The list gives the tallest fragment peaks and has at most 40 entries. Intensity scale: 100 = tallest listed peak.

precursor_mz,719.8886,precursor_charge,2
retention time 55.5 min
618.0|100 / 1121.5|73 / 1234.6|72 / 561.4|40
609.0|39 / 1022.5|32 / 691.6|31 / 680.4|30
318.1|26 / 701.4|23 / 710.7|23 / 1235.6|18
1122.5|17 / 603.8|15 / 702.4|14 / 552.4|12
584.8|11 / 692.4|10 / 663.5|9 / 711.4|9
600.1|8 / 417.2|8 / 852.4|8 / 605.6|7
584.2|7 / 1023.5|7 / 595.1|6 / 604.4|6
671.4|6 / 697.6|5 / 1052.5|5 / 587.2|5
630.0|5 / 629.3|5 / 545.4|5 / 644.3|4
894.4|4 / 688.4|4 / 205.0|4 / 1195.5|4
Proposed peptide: DLGTSLGHLQVLW
Confidence: 0.99
Lower-ranked matches: none in contention
Modifications: none | Calculated mass: 1437.7616 Da | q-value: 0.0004 | Precursor neutral mass: 1437.763 Da | Cleavage: one end was not made by the enzyme | Residues whose order the peaks leave open: D1-T4, S5-L6, H8-L9
Peak identities: 205.0 y1, 318.1 y2, 417.2 y3, 545.4 y4, 852.4 y7, 1052.5 y9, 587.2 b6, 644.3 b7, 894.4 b9, 1022.5 b10, 1121.5 b11, 561.4 b11++, 1234.6 b12, 618.0 b12++, 552.4 b11-H2O++, 609.0 b12-H2O++, 710.7 p-H2O++, 1023.5 b10 isotope, 1122.5 b11 isotope, 1235.6 b12 isotope

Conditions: Sample details: run type: standard; material: synthetic tryptic peptide pool. These are CID spectra acquired on Orbitrap Fusion ETD. Low-resolution MS/MS; allow 0.5 m/z on fragment masses. The peptides are synthetic standards.